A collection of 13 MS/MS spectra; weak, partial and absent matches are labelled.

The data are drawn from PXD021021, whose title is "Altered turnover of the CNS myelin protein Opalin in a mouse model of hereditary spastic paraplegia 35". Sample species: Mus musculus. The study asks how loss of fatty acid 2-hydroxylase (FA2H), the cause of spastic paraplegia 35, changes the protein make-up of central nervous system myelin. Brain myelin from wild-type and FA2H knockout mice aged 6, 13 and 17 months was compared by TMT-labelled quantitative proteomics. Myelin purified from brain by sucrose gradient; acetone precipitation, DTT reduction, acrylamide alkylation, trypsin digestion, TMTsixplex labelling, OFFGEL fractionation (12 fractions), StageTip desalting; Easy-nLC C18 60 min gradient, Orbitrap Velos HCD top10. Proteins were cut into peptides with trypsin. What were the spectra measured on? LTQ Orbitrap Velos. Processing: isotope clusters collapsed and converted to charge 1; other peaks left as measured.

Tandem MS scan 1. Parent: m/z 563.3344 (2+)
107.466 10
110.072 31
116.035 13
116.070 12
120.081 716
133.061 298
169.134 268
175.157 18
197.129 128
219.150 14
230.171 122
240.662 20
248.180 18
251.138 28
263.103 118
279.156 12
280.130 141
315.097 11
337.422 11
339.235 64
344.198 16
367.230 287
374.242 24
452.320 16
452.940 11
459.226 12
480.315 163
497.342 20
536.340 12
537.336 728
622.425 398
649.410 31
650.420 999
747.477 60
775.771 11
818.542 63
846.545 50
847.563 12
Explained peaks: {"y1 +N": 133.06, "y2 +F": 280.13, "b1 +[TMT6plex]-H": 367.23, "b2 +L": 480.32, "b3 +G": 537.34, "b4 +L": 650.42, "b5 +P": 747.48, "b5++": 374.24, "b6 +V": 846.55, "y1-NH3": 116.04, "y2-NH3": 263.10, "y4-NH3": 459.23, "a1": 339.24, "a2": 452.32, "a4": 622.43, "a6": 818.54, "internal PV-CO": 169.13, "internal PV": 197.13, "internal PVF": 344.20, "immonium H": 110.07, "immonium F": 120.08, "cleaved tag": 230.17}
Proposed peptide: [TMT6plex]-HLGLPVFN - almost certain, 99%
Formula: C51[13C]4H85N12[15N]O12
Bond coverage: 7 of 7
Taxon: Mus musculus

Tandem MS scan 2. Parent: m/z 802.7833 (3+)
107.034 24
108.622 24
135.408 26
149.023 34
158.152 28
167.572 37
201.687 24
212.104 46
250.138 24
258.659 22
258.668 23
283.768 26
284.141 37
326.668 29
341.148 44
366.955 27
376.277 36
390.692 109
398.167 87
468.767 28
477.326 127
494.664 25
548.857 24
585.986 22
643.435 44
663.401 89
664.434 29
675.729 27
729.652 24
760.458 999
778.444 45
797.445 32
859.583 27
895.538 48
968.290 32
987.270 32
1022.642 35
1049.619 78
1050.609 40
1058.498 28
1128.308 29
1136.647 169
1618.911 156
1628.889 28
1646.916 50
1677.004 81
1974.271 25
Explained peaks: {"y1 +K[TMT6plex]": 376.28, "y2 +T": 477.33, "y3 +W": 663.40, "y4 +P": 760.46, "y13": 1628.89, "b9++": 468.77, "b10 +I": 1049.62, "b11 +S": 1136.65, "b16": 1646.92, "internal PN": 212.10, "internal PW": 284.14, "internal PNE": 341.15, "internal PNEG": 398.17}
Proposed peptide: SRQPPLVTGISPNEGIPWTK[TMT6plex] - highly likely, 90%
Formula: C106[13C]4H177N28[15N]O31
Bond coverage: 8 of 19

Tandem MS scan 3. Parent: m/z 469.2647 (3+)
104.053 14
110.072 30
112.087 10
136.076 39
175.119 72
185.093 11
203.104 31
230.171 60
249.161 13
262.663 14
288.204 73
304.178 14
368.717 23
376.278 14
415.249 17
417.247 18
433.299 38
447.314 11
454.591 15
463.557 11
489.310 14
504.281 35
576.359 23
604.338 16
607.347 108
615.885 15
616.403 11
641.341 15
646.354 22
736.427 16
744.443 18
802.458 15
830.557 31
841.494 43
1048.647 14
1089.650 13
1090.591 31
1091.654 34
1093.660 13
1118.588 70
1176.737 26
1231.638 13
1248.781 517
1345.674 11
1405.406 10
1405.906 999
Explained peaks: {"y1 +R": 175.12, "y2 +L": 288.20, "y3 +E": 417.25, "y5 +TQ": 646.35, "y6 +R": 802.46, "b2 +MK[TMT6plex]": 489.31, "b3 +D": 604.34, "b7": 1118.59, "a7": 1090.59, "immonium M": 104.05, "immonium R-NH3": 112.09, "cleaved tag": 230.17}
Proposed peptide: MK[TMT6plex]DRTQELR - highly likely, 90%
Formula: C55[13C]4H105N18[15N]O18S
Bond coverage: 6 of 8

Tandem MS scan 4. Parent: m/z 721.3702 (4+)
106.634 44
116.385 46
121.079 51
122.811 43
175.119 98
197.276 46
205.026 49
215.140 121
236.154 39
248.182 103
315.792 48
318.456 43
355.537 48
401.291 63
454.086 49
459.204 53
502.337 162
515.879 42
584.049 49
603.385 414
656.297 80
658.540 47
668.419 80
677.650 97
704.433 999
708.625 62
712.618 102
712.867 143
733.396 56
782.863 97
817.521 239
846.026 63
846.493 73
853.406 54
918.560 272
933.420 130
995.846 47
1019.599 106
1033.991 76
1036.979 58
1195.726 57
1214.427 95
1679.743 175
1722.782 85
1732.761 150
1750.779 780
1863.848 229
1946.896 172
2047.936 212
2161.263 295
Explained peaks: {"y1 +R": 175.12, "y3 +IL": 401.29, "y4 +T": 502.34, "y5 +T": 603.39, "y6 +T": 704.43, "y7 +L": 817.52, "y8 +T": 918.56, "y9 +T": 1019.60, "b11++": 782.86, "b12 +N[Deamidated]": 1679.74, "b13 +A": 1750.78, "b14 +L": 1863.85, "b13-H2O": 1732.76, "b15-H2O": 1946.90, "b16-H2O": 2047.94, "a13": 1722.78, "internal TL": 215.14}
Proposed peptide: [TMT6plex]-TFHETLNC[Propionamide]C[Propionamide]GSN[Deamidated]ALTTLTTTILR - highly likely, 90% or [TMT6plex]-TFHETLN[Deamidated]C[Propionamide]C[Propionamide]GSNALTTLTTTILR - less likely, 10%
Localization is not certain.
Formula: C120[13C]4H205N32[15N]O41S2
Bond coverage: 11 of 22
Taxon: Mus musculus

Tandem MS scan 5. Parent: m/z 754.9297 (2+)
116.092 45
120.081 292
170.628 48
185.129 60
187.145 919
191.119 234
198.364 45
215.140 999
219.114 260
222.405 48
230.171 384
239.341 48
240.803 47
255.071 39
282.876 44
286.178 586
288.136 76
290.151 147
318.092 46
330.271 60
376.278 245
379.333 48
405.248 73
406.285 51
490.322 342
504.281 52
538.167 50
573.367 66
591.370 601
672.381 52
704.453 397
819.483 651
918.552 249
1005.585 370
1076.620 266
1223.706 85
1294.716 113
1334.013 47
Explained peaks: {"y1 +K[TMT6plex]": 376.28, "y2 +N": 490.32, "y3 +T": 591.37, "y4 +L": 704.45, "y5 +D": 819.48, "y6 +V": 918.55, "y7 +S": 1005.59, "y8 +A": 1076.62, "b2 +TL": 215.14, "b3 +A": 286.18, "b5 +FA": 504.28, "b7-H2O": 672.38, "a2": 187.15, "internal LA": 185.13, "internal AF-CO": 191.12, "internal AF": 219.11, "internal AFA": 290.15, "immonium F": 120.08, "cleaved tag": 230.17}
Proposed peptide: TLAFASVDLTNK[TMT6plex] - almost certain, 99%
Formula: C65[13C]4H114N15[15N]O21
Bond coverage: 10 of 11
Taxon: Mus musculus

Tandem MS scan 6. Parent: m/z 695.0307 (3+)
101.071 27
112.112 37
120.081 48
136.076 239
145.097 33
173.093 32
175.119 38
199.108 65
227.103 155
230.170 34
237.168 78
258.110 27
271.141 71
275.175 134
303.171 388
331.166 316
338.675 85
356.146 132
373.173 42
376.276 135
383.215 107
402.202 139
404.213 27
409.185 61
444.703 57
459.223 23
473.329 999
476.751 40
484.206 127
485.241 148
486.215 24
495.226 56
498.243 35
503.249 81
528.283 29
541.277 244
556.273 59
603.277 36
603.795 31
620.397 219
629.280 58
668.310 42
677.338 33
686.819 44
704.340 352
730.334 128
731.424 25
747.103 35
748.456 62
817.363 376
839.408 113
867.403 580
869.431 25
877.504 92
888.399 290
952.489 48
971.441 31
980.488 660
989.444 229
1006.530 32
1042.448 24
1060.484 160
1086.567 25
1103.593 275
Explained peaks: {"y1 +K[TMT6plex]": 376.28, "y2 +P": 473.33, "y2++": 237.17, "y3 +F": 620.40, "y4 +Q": 748.46, "y5 +E": 877.50, "y7 +PE": 1103.59, "b1 +[TMT6plex]-C[Propionamide]": 404.21, "b2 +H": 541.28, "b2++": 271.14, "b3 +Y": 704.34, "b4 +Y": 867.40, "b5 +L": 980.49, "b7++ +PE": 603.80, "b8++ +E": 668.31, "y4-NH3": 731.42, "y7-NH3": 1086.57, "a4": 839.41, "a5": 952.49, "internal PE-CO": 199.11, "internal PE": 227.10, "internal EQ": 258.11, "internal PEE": 356.15, "internal PEEQ": 484.21, "internal YLPE": 503.25, "immonium Q": 101.07, "immonium F": 120.08, "immonium Y": 136.08, "cleaved tag": 230.17}
Proposed peptide: [TMT6plex]-C[Propionamide]HYYLPEEQFPK[TMT6plex] - almost certain, 99%
Formula: C92[13C]8H145N19[15N]2O25S
Bond coverage: 10 of 11
Taxon: Mus musculus

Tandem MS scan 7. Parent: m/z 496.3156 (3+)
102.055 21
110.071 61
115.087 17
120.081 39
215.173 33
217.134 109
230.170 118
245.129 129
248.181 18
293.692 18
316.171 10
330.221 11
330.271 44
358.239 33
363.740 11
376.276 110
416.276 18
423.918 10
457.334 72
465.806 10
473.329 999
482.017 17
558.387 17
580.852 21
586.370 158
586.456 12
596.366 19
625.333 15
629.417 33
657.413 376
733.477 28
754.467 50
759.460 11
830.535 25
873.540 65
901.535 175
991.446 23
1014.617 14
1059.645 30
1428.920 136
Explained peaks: {"y1 +K[TMT6plex]": 376.28, "y2 +P": 473.33, "y4 +FI": 733.48, "y5 +P": 830.54, "b2 +K[TMT6plex]V": 457.33, "b3++ +E": 293.69, "b4 +A": 657.41, "b5 +P": 754.47, "b6 +F": 901.54, "b7 +I": 1014.62, "a1": 330.27, "a3": 558.39, "a4": 629.42, "a6": 873.54, "internal PF-CO": 217.13, "internal PF": 245.13, "immonium E": 102.06, "immonium F": 120.08, "cleaved tag": 230.17}
Proposed peptide: K[TMT6plex]VEAPFIPK[TMT6plex] - more likely than not, 75%

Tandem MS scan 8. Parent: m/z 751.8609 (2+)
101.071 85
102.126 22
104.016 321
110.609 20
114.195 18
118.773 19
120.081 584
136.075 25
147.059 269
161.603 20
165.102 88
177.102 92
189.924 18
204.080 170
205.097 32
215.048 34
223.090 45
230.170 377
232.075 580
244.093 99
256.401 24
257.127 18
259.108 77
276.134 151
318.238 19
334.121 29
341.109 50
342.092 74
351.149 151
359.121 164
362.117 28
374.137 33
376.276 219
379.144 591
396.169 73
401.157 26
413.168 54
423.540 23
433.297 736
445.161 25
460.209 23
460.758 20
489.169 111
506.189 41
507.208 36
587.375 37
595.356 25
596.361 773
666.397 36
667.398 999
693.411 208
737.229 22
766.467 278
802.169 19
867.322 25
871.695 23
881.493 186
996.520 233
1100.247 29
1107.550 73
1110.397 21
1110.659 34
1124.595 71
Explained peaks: {"y1 +K[TMT6plex]": 376.28, "y2 +G": 433.30, "y3 +Y": 596.36, "y4 +A": 667.40, "y5 +V": 766.47, "y6 +D": 881.49, "y7 +D": 996.52, "b2 +C[Propionamide]G": 232.08, "b3 +F": 379.14, "b4 +Q": 507.21, "y8-NH3": 1107.55, "a1": 147.06, "a2": 204.08, "a3": 351.15, "internal GF-CO": 177.10, "internal GF": 205.10, "internal QD": 244.09, "internal FQ": 276.13, "internal QDD": 359.12, "internal FQDD": 506.19, "immonium Q": 101.07, "immonium F": 120.08, "immonium Y": 136.08, "cleaved tag": 230.17}
Proposed peptide: C[Propionamide]GFQDDVAYGK[TMT6plex] - almost certain, 99%
Formula: C63[13C]4H100N15[15N]O21S
Bond coverage: 9 of 10
Taxon: Mus musculus

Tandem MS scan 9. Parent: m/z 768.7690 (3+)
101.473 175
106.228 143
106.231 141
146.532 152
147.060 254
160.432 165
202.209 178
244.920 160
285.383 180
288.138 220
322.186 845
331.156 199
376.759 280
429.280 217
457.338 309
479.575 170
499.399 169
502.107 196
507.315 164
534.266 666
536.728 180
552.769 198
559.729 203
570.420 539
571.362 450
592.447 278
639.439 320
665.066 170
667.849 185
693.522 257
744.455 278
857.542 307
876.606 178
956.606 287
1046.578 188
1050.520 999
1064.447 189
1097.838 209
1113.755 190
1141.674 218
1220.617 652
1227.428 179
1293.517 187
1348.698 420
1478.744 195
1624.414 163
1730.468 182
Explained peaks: {"y2 +FR": 322.19, "y4 +PD": 534.27, "y10": 1050.52, "y12 +GI": 1220.62, "y14 +GA": 1348.70, "b2 +K[TMT6plex]V": 457.34, "b3 +I": 570.42, "b4 +C[Propionamide]": 744.46, "b5 +L": 857.54, "b5++": 429.28, "b6 +V": 956.61, "b7++ +G": 507.32, "b9++ +AG": 571.36, "internal IC[Propionamide]": 288.14}
Proposed peptide: K[TMT6plex]VIC[Propionamide]LVGAGISTSAGIPDFR - more likely than not, 65% or [TMT6plex]-KVIC[Propionamide]LVGAGISTSAGIPDFR - less likely, 30%
Localization is not certain.
Taxon: Mus musculus

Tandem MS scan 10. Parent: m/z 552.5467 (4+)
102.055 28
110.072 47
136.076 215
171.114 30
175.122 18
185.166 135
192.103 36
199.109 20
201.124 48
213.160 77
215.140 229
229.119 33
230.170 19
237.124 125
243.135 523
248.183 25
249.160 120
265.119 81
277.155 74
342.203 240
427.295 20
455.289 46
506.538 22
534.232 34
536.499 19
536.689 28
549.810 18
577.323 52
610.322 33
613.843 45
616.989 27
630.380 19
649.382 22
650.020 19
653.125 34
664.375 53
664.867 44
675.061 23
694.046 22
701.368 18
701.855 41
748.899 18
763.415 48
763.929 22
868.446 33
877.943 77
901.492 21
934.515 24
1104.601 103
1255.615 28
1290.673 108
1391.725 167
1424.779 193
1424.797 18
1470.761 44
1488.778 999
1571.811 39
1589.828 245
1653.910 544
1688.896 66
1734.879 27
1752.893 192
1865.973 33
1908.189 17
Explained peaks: {"y1 +R": 175.12, "y5": 577.32, "y10++": 610.32, "y11 +A": 1290.67, "y12 +T": 1391.73, "y13 +P": 1488.78, "y14 +T": 1589.83, "y15 +Y": 1752.89, "y16 +L": 1865.97, "b2 +IE": 243.14, "b3 +V": 342.20, "b4 +L": 455.29, "y13-CH4SO": 1424.78, "y13-H2O": 1470.76, "y14-H2O": 1571.81, "y15-CH4SO": 1688.90, "y15-H2O": 1734.88, "a2": 215.14, "a4": 427.30, "internal TP-CO": 171.11, "internal VL-CO": 185.17, "internal TP": 199.11, "internal EV-CO": 201.12, "internal VL": 213.16, "internal EV": 229.12, "internal YT-CO": 237.12, "internal LY-CO": 249.16, "internal YT": 265.12, "internal LY": 277.16, "immonium E": 102.06, "immonium H": 110.07, "immonium Y": 136.08}
Proposed peptide: IEVLYTPTAM[Oxidation]IRPEPAHPR - highly likely, 95%
Formula: C99H159N27O28S
Bond coverage: 10 of 18
Taxon: Mus musculus

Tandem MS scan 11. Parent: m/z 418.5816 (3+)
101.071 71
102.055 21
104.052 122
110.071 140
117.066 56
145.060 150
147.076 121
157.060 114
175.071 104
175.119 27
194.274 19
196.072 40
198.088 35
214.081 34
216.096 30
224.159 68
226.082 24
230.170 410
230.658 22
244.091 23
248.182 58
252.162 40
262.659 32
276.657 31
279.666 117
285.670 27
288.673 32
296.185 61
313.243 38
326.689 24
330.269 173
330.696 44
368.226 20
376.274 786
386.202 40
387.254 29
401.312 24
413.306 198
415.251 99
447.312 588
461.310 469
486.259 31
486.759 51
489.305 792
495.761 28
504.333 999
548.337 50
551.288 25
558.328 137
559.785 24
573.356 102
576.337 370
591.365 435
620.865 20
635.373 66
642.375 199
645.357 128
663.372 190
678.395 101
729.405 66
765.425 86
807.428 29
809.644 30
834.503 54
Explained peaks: {"y1 +K[TMT6plex]": 376.27, "y2 +A": 447.31, "y2++": 224.16, "y3 +G": 504.33, "y4 +S": 591.37, "y4++": 296.19, "y5 +S": 678.40, "y6 +S": 765.43, "b2 +K[TMT6plex]M": 489.31, "b3 +S": 576.34, "b3++": 288.67, "b4 +S": 663.37, "b6 +SG": 807.43, "y4-H2O": 573.36, "y5-H2O++": 330.70, "b3-H2O": 558.33, "b3-H2O++": 279.67, "b4-H2O": 645.36, "a1": 330.27, "a2": 461.31, "a3": 548.34, "a4": 635.37, "internal SG-CO": 117.07, "internal SG": 145.06, "internal SS-CO": 147.08, "internal SS-H2O": 157.06, "internal SS": 175.07, "internal SGA-H2O": 198.09, "internal SGA": 216.10, "immonium M": 104.05, "cleaved tag": 230.17}
Proposed peptide: K[TMT6plex]MSSSGAK[TMT6plex] - highly likely, 85%
Formula: C47[13C]8H98N12[15N]2O16S
Bond coverage: 6 of 7
Taxon: Mus musculus

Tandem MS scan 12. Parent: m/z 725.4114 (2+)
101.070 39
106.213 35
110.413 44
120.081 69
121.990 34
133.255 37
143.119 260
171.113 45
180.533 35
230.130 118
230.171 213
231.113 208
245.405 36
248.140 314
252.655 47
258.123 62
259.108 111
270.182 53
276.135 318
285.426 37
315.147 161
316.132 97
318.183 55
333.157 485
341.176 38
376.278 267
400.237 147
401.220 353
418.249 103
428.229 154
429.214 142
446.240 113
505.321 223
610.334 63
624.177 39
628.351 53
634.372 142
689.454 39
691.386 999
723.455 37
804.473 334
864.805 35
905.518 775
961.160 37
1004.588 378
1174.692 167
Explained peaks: {"y1 +K[TMT6plex]": 376.28, "y2 +E": 505.32, "y3 +E": 634.37, "y4 +G": 691.39, "y5 +I": 804.47, "y6 +T": 905.52, "y7 +V": 1004.59, "y9 +GI": 1174.69, "b2 +QF": 276.14, "b3 +G": 333.16, "b4 +I": 446.24, "b2-H2O": 258.12, "b2-NH3": 259.11, "b3-H2O": 315.15, "b3-NH3": 316.13, "b4-H2O": 428.23, "b4-NH3": 429.21, "b6-H2O": 628.35, "a1": 101.07, "a2": 248.14, "a4": 418.25, "internal GI-CO": 143.12, "internal GI": 171.11, "internal GIV": 270.18, "internal FGI": 318.18, "immonium F": 120.08, "cleaved tag": 230.17}
Proposed peptide: QFGIVTIGEEK[TMT6plex] - almost certain, 99%
Formula: C63[13C]4H109N14[15N]O20
Bond coverage: 9 of 10
Taxon: Mus musculus

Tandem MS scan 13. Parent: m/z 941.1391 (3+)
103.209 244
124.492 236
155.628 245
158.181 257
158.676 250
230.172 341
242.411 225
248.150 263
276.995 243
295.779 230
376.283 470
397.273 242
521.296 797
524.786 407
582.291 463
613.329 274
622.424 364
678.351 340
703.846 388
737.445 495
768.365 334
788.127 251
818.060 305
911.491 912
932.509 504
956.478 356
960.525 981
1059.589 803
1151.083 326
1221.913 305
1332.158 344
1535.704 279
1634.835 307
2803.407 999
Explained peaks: {"y1 +K[TMT6plex]": 376.28, "y3 +FV": 622.42, "y4 +D": 737.45, "y5 +C[Propionamide]": 911.49, "y6++ +H": 524.79, "y7++ +N[Deamidated]": 582.29, "y9++ +NE": 703.85, "y10 +E": 1535.70, "y10++": 768.37, "y17++": 1151.08, "b2 +[TMT6plex]-QY": 521.30, "b6": 960.53, "b7 +V": 1059.59, "cleaved tag": 230.17}
Proposed peptide: [TMT6plex]-QYPWGVVQVENEN[Deamidated]HC[Propionamide]DFVK[TMT6plex] - more likely than not, 65% or [TMT6plex]-QYPWGVVQVEN[Deamidated]ENHC[Propionamide]DFVK[TMT6plex] - less likely, 30%
Localization is not certain.